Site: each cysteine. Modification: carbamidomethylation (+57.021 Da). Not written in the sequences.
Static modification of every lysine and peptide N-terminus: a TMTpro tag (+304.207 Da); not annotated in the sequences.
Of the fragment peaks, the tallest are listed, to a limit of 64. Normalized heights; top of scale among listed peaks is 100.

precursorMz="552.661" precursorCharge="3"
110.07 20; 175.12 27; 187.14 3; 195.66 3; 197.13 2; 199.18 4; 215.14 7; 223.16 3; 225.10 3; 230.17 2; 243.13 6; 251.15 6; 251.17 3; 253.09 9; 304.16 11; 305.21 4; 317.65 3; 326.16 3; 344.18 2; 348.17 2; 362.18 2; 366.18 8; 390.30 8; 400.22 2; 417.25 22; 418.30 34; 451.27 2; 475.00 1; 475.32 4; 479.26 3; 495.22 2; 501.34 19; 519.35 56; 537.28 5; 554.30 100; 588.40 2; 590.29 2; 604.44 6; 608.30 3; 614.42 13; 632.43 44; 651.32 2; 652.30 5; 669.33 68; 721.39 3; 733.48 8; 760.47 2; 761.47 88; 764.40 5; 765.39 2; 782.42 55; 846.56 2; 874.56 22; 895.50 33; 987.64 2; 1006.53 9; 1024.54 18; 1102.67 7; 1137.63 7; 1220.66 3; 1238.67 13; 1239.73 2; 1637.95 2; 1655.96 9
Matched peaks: 175.12: y1+ +R, 304.16: y2+ +E, 417.25: y3+ +L, 554.30: y4+ +H, 669.33: y5+ +D, 782.42: y6+ +L, 895.50: y7+ +L, 1024.54: y8+ +E, 1137.63: y9+ +L, 1238.67: y10+ +T, 418.30: b1+ +I, 519.35: b2+ +T, 632.43: b3+ +L, 761.47: b4+ +E, 874.56: b5+ +L, 987.64: b6+ +L, 1102.67: b7+ +D, 1239.73: b8+ +H, 400.22: y3-NH3+, 537.28: y4-NH3+, 651.32: y5-H2O+, 652.30: y5-NH3+, 326.16: y5-H2O++, 764.40: y6-H2O+, 765.39: y6-NH3+, 1006.53: y8-H2O+, 1220.66: y10-H2O+, 501.34: b2-H2O+, 614.42: b3-H2O+, 390.30: a1+, 604.44: a3+, 733.48: a4+, 846.56: a5+, 1655.96: p+, 187.14: internal-TL-CO, 197.13: internal-TL-H2O, 215.14: internal-TL, 223.16: internal-HL-CO, 225.10: internal-DH-CO, 243.13: internal-LE, 251.15: internal-HL, 253.09: internal-DH, 344.18: internal-TLE, 366.18: internal-LDH, 479.26: internal-LLDH, 495.22: internal-DHLE, 110.07: immonium H, 305.21: tag ion
Candidates:
  ITLELLDHLER | high
Modified residues: only the fixed ones
Molecular formula: C68[13C]7H127N17[15N]2O22
Calculated monoisotopic mass: 1654.9579 Da
Bond coverage: 10 of 10
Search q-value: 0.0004
Protein match: Glutamyl-tRNA(Gln) amidotransferase subunit C, mitochondrial (GATC, A0A9F2R8N9)
Protein positions: 13-23
Neutral mass: 1654.961 Da

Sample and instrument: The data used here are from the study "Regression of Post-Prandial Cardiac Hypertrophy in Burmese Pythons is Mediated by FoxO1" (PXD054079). Sample species: Python bivittatus. Recorded for this sample: material: heart ventricle tissue; mixed: pooled feeding timepoints (TMT multiplex). The peptides result from digestion with trypsin. The mass spectrometer was Q Exactive HF-X. Fragments with a clear isotope pattern were recalculated as singly charged ions.